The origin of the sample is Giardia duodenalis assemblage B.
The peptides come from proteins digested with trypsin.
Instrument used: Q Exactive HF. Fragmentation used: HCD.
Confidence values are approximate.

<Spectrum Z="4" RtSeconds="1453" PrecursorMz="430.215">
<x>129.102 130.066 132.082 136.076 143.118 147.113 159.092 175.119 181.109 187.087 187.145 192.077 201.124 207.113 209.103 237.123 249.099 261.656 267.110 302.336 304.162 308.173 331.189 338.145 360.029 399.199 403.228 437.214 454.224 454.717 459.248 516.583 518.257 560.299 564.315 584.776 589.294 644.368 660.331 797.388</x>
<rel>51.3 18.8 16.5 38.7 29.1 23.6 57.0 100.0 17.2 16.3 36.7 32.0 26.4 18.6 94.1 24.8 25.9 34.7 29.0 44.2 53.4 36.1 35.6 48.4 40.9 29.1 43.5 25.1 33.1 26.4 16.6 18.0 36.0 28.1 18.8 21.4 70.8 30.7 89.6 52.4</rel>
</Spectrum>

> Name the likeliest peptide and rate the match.
VAHEIGWQHAADVER
Estimated confidence: firm, 99%

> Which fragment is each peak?
175.12: y1
304.16: y2
403.23: y3
518.26: y4
589.29: y5
660.33: y6
797.39: y7
399.20: y7++
584.78: y10++
516.58: y13+++
308.17: b3
437.21: b4
454.22: y8-H2O++
454.72: y8-NH3++
143.12: a2
181.11: internal AH-CO
209.10: internal AH
249.10: internal HE-H2O
267.11: internal HE
338.15: internal AHE
159.09: imm W

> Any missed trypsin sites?
No missed cleavages.

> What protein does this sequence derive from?
LSU ribosomal protein L13P/L13a (QR46_1349, A0A132NX02), residues 138 to 152.